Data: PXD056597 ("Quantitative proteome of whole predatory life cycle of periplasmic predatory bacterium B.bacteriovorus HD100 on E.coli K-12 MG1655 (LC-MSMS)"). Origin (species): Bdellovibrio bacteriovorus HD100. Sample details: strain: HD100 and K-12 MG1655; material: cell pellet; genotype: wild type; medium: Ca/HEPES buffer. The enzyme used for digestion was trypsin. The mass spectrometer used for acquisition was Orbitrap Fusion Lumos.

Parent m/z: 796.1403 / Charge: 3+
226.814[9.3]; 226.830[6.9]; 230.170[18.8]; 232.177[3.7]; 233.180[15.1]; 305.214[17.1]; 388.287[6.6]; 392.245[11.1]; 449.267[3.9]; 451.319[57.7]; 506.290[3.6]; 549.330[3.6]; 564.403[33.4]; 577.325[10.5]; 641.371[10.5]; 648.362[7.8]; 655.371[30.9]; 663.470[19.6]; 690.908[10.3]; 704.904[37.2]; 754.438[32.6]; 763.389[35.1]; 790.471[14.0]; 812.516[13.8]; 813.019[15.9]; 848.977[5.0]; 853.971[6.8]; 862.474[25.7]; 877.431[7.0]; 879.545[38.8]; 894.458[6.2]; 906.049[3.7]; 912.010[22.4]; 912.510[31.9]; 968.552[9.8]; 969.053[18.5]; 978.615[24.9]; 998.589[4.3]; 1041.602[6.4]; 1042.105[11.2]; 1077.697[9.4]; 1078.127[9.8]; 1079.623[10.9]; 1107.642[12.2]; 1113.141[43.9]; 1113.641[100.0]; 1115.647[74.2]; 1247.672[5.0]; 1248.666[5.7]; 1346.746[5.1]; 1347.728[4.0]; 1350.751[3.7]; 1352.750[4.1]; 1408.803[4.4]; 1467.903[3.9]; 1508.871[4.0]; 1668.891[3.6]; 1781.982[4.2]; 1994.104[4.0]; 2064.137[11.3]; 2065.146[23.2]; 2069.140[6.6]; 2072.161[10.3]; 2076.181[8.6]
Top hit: (tmtpro)-SGGAADNK(tmtpro)VVSEVIK(tmtpro)
P(correct): 0.99
Bond coverage: 13 of 14 | Species: Bdellovibrio bacteriovorus | Order taken from the database: S11-E12
Matched peaks: 451.319 = y1, 564.403 = y2, 663.470 = y3, 879.545 = y5, 978.615 = y6, 812.516 = y9^2, 392.245 = b1, 449.267 = b2, 506.290 = b3, 577.325 = b4, 648.362 = b5, 763.389 = b6, 877.431 = b7, 655.371 = b8^2, 1408.803 = b9, 704.904 = b9^2, 754.438 = b10^2, 862.474 = b12^2, 912.010 = b13^2, 968.552 = b14^2, 549.330 = a4, 790.471 = parent-NH3^3, 305.214 = tag ion, 813.019 = y9^2 13C, 912.510 = b13^2 13C, 969.053 = b14^2 13C